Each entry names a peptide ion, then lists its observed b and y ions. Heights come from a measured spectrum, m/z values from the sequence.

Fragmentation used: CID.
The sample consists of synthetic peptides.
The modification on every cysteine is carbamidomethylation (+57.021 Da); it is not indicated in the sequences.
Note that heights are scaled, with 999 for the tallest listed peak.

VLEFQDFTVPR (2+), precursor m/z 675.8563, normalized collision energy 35
213.160 123 b2
272.172 999 y2
342.202 131 b3
367.695 1 y6^2+
371.240 363 y3
431.725 8 y7^2+
472.288 264 y4
489.271 85 b4
505.259 34 y8^2+
569.780 204 y9^2+
617.329 172 b5
619.356 217 y5
626.322 105 y10^2+
732.356 136 b6
734.383 371 y6
862.442 350 y7
879.425 157 b7
980.472 219 b8
1009.510 529 y8
1079.541 688 b9
1138.553 473 y9
1176.594 21 b10
1251.637 5 y10

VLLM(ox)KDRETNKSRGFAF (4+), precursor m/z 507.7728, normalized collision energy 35
166.086 75 y1
213.160 57 b2
237.123 11 y2
271.485 1 y7^3+
291.506 1 b7^3+
299.161 46 y5^2+
301.191 2 b5^2+
309.500 1 y8^3+
326.244 6 b3
343.182 9 y9^3+
368.202 3 b9^3+
384.192 2 y3
386.196 7 y10^3+
406.217 1 b10^3+
406.724 7 y7^2+
436.755 6 b7^2+
438.230 18 y11^3+
441.213 9 y4
473.279 7 b4
501.276 3 b8^2+
514.270 15 y9^2+
519.271 22 y13^3+
529.959 24 b13^3+
548.966 23 b14^3+
551.800 69 b9^2+
578.791 37 y10^2+
597.314 9 y5
608.821 21 b10^2+
621.668 999 b16^3+
656.841 19 y11^2+
672.869 25 b11^2+
684.346 28 y6
714.355 14 y12^2+
716.385 10 b12^2+
716.401 10 b6
778.402 25 y13^2+
794.435 12 b13^2+
812.441 6 y7
822.946 1 b14^2+
851.920 5 y14^2+
872.502 1 b7
896.480 2 b15^2+
926.484 2 y8
1001.545 1 b8
1027.532 1 y9
1156.575 1 y10

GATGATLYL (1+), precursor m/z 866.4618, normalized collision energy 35
287.135 3 b4
295.165 44 y2
358.172 26 b5
408.249 29 y3
459.220 108 b6
509.297 147 y4
572.304 807 b7
580.334 16 y5
637.356 48 y6
735.367 999 b8
738.403 179 y7
809.440 4 y8

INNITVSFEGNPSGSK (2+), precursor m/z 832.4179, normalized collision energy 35
234.145 1 y2
291.166 20 y3
342.177 95 b3
378.198 12 y4
388.183 2 y8^2+
455.261 110 b4
475.251 232 y5
505.233 2 y10^2+
556.309 43 b5
589.294 74 y6
605.291 7 y12^2+
646.315 275 y7
655.377 180 b6
718.854 40 y14^2+
742.409 43 b7
775.358 227 y8
889.478 40 b8
922.427 247 y9
1009.458 999 y10
1018.520 81 b9
1075.542 35 b10
1108.527 269 y11
1189.585 130 b11
1209.575 665 y12
1286.638 7 b12
1322.659 47 y13
1373.670 22 b13
1430.691 8 b14
1436.702 39 y14
1517.723 20 b15
1550.745 1 y15

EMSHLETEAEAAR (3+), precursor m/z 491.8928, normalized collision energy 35
159.100 3 y3^2+
175.119 70 y1
223.622 33 y4^2+
243.094 17 b4^2+
246.156 177 y2
259.140 261 y5^2+
261.090 11 b2
299.636 5 b5^2+
317.193 649 y3
323.661 36 y6^2+
348.122 2 b3
364.158 16 b6^2+
374.185 260 y7^2+
414.681 20 b7^2+
438.707 20 y8^2+
446.236 912 y4
479.203 52 b8^2+
485.181 1 b4
495.249 4 y9^2+
514.721 111 b9^2+
517.273 999 y5
563.778 6 y10^2+
579.243 110 b10^2+
598.265 23 b5
607.294 101 y11^2+
614.761 33 b11^2+
646.315 144 y6
650.280 13 b12^2+
672.814 16 y12^2+
727.308 32 b6
747.363 73 y7
828.356 18 b7
876.406 1 y8
957.398 27 b8
989.490 1 y9
1028.435 10 b9
1157.478 1 b10
1213.581 1 y11

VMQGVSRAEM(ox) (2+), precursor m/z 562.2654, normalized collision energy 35
166.053 65 y1
231.116 134 b2
295.096 87 y2
305.137 2 y5^2+
354.671 8 y6^2+
359.175 201 b3
366.133 90 y3
379.703 2 b7^2+
383.182 1 y7^2+
415.221 8 b8^2+
416.196 97 b4
447.211 999 y8^2+
512.731 264 y9^2+
515.265 271 b5
522.234 225 y4
602.297 54 b6
609.266 885 y5
708.334 150 y6
758.398 164 b7
765.356 878 y7
829.435 222 b8
893.415 436 y8
958.477 391 b9
1024.455 9 y9

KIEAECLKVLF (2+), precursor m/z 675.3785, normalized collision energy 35
242.186 18 b2
279.170 67 y2
286.158 1 b5^2+
371.229 39 b3
378.239 11 y3
422.715 1 b7^2+
442.266 29 b4
486.763 28 b8^2+
490.268 5 y8^2+
506.334 52 y4
536.297 316 b9^2+
571.309 105 b5
592.839 999 b10^2+
611.331 4 y10^2+
619.418 17 y5
731.339 54 b6
779.448 56 y6
844.423 246 b7
908.491 37 y7
972.518 245 b8
979.528 62 y8
1071.587 171 b9
1108.571 113 y9
1184.671 23 b10
1221.655 81 y10

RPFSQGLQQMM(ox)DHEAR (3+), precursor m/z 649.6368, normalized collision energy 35
201.118 19 b3^2+
246.156 382 y2
254.161 71 b2
256.632 152 y4^2+
314.146 70 y5^2+
337.174 62 b6^2+
375.199 176 y3
387.664 72 y6^2+
393.716 298 b7^2+
401.230 79 b3
453.184 166 y7^2+
457.746 177 b8^2+
488.262 40 b4
512.258 459 y4
517.213 28 y8^2+
521.775 533 b9^2+
581.242 103 y9^2+
587.295 193 b10^2+
616.320 198 b5
627.284 449 y5
637.784 197 y10^2+
660.813 35 b11^2+
666.295 61 y11^2+
673.342 330 b6
718.326 44 b12^2+
730.324 24 y12^2+
773.840 50 y13^2+
774.320 535 y6
786.426 819 b7
786.856 819 b13^2+
847.375 25 y14^2+
851.377 999 b14^2+
886.896 132 b15^2+
895.901 428 y15^2+
905.360 413 y7
914.484 354 b8
1033.419 202 y8
1042.543 200 b9
1161.478 42 y9
1173.583 42 b10
1274.562 7 y10
1320.619 11 b11
1331.583 11 y11
1435.646 46 b12

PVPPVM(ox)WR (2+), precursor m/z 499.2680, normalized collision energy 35
175.119 3 y1
197.128 35 b2
294.181 2 b3
304.155 7 y4^2+
352.681 1 y5^2+
361.198 1 y2
391.234 17 b4
401.207 999 y6^2+
450.742 2 y7^2+
490.302 28 b5
508.234 1 y3
607.302 2 y4
637.338 1 b6
704.355 9 y5
801.408 147 y6
823.417 2 b7
900.476 1 y7

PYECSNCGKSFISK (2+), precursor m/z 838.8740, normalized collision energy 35
234.145 20 y2
261.123 135 b2
347.229 200 y3
390.166 523 b3
494.297 309 y4
520.763 58 y9^2+
548.713 24 b9^2+
550.197 280 b4
564.279 2 y10^2+
581.329 920 y5
592.229 73 b10^2+
637.229 87 b5
644.295 184 y11^2+
665.763 153 b11^2+
708.816 999 y12^2+
709.424 812 y6
722.305 87 b12^2+
751.272 281 b6
765.821 118 b13^2+
766.446 444 y7
790.348 521 y13^2+
911.302 153 b7
926.476 302 y8
968.324 80 b8
1040.519 262 y9
1096.419 563 b9
1127.551 588 y10
1183.451 234 b10
1287.582 740 y11
1330.519 343 b11
1416.625 322 y12
1443.603 843 b12
1530.635 143 b13
1579.688 23 y13

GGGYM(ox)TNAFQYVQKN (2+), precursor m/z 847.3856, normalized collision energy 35
261.156 164 y2
335.135 49 b4
389.214 378 y3
482.170 161 b5
488.283 500 y4
499.259 20 y8^2+
556.280 10 y9^2+
583.218 71 b6
651.346 999 y5
680.322 256 y11^2+
697.261 224 b7
761.853 153 y12^2+
768.298 217 b8
779.405 597 y6
781.359 286 b14^2+
790.364 113 y13^2+
818.875 61 y14^2+
915.367 220 b9
926.473 763 y7
997.510 512 y8
1043.425 544 b10
1111.553 393 y9
1206.488 564 b11
1212.601 522 y10
1305.557 955 b12
1359.636 199 y11
1433.615 668 b13
1522.699 2 y12
1561.710 4 b14
1579.721 1 y13

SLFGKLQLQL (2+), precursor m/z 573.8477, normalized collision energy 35
201.123 176 b2
260.160 111 y2
267.158 1 b5^2+
348.192 113 b3
373.245 182 y3
400.255 18 y7^2+
405.213 27 b4
444.271 75 b8^2+
473.790 999 y8^2+
501.303 75 y4
508.300 965 b9^2+
530.332 31 y9^2+
533.308 170 b5
614.387 76 y5
646.392 99 b6
742.482 41 y6
774.451 313 b7
799.504 279 y7
887.535 335 b8
946.572 460 y8
1015.594 62 b9

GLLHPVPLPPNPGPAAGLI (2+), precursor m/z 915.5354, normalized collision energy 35
302.207 3 y3
373.245 5 y4
421.256 16 b4
444.282 2 y5
462.787 6 b9^2+
511.313 1 b10^2+
518.309 5 b5
541.334 47 y6
568.335 4 b11^2+
598.356 10 y7
617.377 73 b6
645.372 9 b13^2+
693.898 15 b14^2+
695.409 405 y8
714.430 3 b7
729.417 69 b15^2+
764.935 275 b16^2+
773.941 13 y16^2+
793.446 220 b17^2+
809.452 19 y9
827.514 430 b8
830.483 33 y17^2+
849.988 999 b18^2+
887.025 18 y18^2+
906.504 130 y10
924.567 12 b9
1003.557 447 y11
1021.619 16 b10
1116.641 4 y12
1135.662 439 b11
1213.694 83 y13
1232.715 6 b12
1289.736 65 b13
1312.762 2 y14
1386.789 5 b14
1409.815 29 y15
1457.826 22 b15
1528.863 5 b16
1546.874 1 y16
1585.885 5 b17

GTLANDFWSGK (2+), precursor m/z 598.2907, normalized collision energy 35
204.134 81 y2
272.160 95 b3
291.166 395 y3
343.198 218 b4
370.174 1 y6^2+
427.196 3 y7^2+
457.241 68 b5
462.714 7 y8^2+
477.246 292 y4
519.256 962 y9^2+
572.267 117 b6
624.314 192 y5
719.336 73 b7
739.341 290 y6
853.384 999 y7
905.415 257 b8
924.421 768 y8
992.447 121 b9
1037.505 151 y9
1049.469 17 b10